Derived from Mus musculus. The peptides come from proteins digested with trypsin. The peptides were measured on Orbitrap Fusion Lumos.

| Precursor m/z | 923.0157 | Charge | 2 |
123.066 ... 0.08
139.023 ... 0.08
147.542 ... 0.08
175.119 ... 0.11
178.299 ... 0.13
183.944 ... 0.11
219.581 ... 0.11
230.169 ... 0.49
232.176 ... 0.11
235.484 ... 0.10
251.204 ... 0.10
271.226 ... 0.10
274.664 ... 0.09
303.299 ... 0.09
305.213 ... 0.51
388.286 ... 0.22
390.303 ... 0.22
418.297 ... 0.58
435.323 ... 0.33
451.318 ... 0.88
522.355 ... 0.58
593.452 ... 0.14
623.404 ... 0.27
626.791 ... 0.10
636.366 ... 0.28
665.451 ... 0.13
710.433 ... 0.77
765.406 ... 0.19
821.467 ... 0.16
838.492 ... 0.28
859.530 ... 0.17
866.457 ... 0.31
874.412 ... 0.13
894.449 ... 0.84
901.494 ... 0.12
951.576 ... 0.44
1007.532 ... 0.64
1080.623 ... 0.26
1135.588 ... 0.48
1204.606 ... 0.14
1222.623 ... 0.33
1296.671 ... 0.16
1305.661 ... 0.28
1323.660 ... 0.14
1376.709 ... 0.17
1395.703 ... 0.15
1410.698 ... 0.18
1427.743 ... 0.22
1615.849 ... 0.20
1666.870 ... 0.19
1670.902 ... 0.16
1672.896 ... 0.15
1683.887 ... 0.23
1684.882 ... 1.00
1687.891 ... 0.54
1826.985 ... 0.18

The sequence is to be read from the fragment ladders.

Since the precursor at m/z 923.0157 has charge 2+, its neutral mass is 1844.017 Da.

y series | from C-terminus | start H2O + H+ (19.018):
y1 451.318: +432.300 = K(+304.21)
y2 522.355: +71.037 = A
y3 623.404: +101.049 = T
y4 710.433: +87.029 = S
y5 838.492: +128.059 = Q
y6 951.576: +113.084 = L/I
y7 1080.623: +129.047 = E
Subtracting the last y ion from MH+: 764.40 = a gap (residues unknown)

Here is the b series, read from the N-terminus and starting from a proton (1.007):
b1 418.297: +417.290 = L/I with the terminal +304.21
b? 636.366: +218.069 = a gap (could be A + M(+15.99), or M + S, in either order)
b? 765.406: +129.040 = E
b? 894.449: +129.043 = E
b? 1007.532: +113.083 = L/I
b? 1135.588: +128.056 = Q
b? 1222.623: +87.035 = S
b? 1323.660: +101.037 = T
Remainder from the last b ion to MH+ minus water: 503.35 = a gap (could be A + K(+304.21), in either order)

What the steps support is [TMTpro]-L<gap 218.069>EELQSTAK[TMTpro]; they leave the rest open. L stands for leucine or isoleucine, which have the same mass.

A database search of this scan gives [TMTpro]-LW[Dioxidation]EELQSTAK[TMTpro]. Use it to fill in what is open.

218.069: W[Dioxidation], 218.069 by calculation
Total: 1844.018 Da calculated, 1844.017 Da from the precursor.

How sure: 0.90
Fragment matches:
ion	m/z
tag ion	305.213
a1	390.303
b1	418.297
y1	451.318
y2	522.355
y3	623.404
b2	636.366
y4	710.433
b3	765.406
y5-NH3	821.467
y5	838.492
a4	866.457
b4	894.449
y6	951.576
b5	1007.532
y7	1080.623
b6	1135.588
b7-H2O	1204.606
b7	1222.623
b8-H2O	1305.661
b8	1323.660
y9-NH3	1410.698